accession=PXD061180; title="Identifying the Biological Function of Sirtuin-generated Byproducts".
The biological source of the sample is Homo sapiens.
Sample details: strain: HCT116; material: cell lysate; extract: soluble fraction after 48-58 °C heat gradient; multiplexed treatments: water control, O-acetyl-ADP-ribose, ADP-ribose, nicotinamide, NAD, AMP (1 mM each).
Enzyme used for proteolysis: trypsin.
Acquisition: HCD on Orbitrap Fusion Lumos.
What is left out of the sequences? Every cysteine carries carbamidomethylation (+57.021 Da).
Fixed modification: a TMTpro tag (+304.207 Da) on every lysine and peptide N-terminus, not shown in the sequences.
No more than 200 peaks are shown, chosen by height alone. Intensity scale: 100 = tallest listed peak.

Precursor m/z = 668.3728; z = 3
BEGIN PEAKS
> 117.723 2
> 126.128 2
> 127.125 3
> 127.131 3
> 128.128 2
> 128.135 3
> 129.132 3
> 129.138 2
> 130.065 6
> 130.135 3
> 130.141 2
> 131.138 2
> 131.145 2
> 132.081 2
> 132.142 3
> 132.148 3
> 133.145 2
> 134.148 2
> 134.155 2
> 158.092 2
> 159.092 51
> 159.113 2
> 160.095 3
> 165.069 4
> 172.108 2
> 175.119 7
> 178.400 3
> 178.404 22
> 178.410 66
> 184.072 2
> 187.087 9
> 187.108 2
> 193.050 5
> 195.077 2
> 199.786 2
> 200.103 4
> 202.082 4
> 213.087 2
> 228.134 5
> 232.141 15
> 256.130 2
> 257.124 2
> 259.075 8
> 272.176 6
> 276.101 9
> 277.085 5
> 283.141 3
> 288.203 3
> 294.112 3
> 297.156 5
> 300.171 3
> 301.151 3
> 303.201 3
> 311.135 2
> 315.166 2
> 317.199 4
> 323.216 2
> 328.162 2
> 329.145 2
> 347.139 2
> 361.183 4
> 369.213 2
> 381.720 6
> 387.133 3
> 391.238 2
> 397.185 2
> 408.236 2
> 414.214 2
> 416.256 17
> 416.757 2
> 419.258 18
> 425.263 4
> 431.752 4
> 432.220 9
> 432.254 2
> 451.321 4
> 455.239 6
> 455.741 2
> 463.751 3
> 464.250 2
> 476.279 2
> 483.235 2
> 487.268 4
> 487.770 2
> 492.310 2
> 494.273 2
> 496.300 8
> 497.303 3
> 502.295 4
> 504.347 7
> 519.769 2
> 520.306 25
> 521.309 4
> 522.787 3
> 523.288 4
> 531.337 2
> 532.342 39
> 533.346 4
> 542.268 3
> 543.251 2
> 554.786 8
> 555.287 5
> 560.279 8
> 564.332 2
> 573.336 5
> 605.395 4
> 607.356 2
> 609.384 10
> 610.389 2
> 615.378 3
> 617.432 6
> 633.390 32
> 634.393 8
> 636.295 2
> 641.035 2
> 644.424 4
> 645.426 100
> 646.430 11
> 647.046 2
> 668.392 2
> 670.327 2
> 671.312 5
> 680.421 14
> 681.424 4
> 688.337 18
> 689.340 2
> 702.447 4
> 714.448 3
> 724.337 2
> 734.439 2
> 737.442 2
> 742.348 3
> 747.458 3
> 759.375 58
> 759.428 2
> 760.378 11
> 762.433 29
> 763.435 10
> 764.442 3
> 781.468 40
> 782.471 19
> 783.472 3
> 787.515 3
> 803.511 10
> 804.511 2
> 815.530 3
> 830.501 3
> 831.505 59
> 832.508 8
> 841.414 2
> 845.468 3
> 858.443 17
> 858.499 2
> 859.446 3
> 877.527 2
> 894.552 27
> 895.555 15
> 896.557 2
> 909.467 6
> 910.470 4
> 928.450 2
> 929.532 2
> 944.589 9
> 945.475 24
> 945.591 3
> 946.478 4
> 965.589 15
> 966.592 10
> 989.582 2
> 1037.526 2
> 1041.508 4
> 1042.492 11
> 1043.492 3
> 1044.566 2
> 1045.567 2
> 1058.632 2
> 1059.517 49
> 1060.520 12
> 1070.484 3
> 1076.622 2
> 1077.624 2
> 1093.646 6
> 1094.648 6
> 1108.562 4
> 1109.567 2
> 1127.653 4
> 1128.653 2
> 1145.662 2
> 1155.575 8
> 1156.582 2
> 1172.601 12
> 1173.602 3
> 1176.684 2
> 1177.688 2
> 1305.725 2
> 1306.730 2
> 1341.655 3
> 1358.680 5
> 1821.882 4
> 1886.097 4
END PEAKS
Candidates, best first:
* NLLWINSVAQQAEGR, firm, 99%
PTMs: only the fixed ones; Molecular formula: C82[13C]7H144N24[15N]2O26; Theoretical neutral mass: 2002.0921 Da; Species: Homo sapiens; Precursor neutral mass: 2002.097 Da; Stretches of unproven order: none
Annotation:
126.128,reporter
127.125,reporter
127.131,reporter
128.128,reporter
128.135,reporter
129.132,reporter
129.138,reporter
130.135,reporter
130.141,reporter
131.138,reporter
131.145,reporter
132.142,reporter
132.148,reporter
133.145,reporter
134.148,reporter
134.155,reporter
158.092,y1-NH3
159.092,Imm-W
159.113,SV-CO internal
160.095,Imm-W isotope
172.108,AQ-CO internal
175.119,y1
184.072,NS-H2O internal
187.108,SV internal
200.103,AQ internal
202.082,NS internal
228.134,IN internal
232.141,y2
257.124,QQ internal
272.176,LW-CO internal
283.141,NSV-H2O internal
297.156,INS-H2O internal
300.171,LW internal
301.151,NSV internal
311.135,QAE-H2O internal
315.166,INS internal
328.162,AQQ internal
329.145,QAE internal
361.183,y3
414.214,y4-H2O
419.258,b1
432.220,y4
504.347,a2
532.342,b2
533.346,b2 isotope
542.268,y5-H2O
543.251,y5-NH3
560.279,y5
617.432,a3
645.426,b3
646.430,b3 isotope
670.327,y6-H2O
671.312,y6-NH3
688.337,y6
689.340,y6 isotope
742.348,y7-NH3
759.375,y7
760.378,y7 isotope
803.511,a4
804.511,a4 isotope
831.505,b4
832.508,b4 isotope
841.414,y8-NH3
858.443,y8
859.446,y8 isotope
928.450,y9-NH3
944.589,b5
945.475,y9
945.591,b5 isotope
946.478,y9 isotope
1041.508,y10-H2O
1042.492,y10-NH3
1043.492,y10-NH3 isotope
1058.632,b6
1059.517,y10
1060.520,y10 isotope
1127.653,b7-H2O
1128.653,b7-H2O isotope
1145.662,b7
1155.575,y11-NH3
1156.582,y11-NH3 isotope
1172.601,y11
1173.602,y11 isotope
1341.655,y12-NH3
1358.680,y12
Likely interfering peptide: NTIEM[Oxidation]QAITALAHLR (3+), giving y2 288.203, y3 425.263, y4 496.300, b2 520.306, y5 609.384, b3 633.390, y6 680.421, b4 762.433, y7 781.468, y8 894.552, b5 909.467, y9 965.589, b6 1037.526, y10 1093.646, b7 1108.562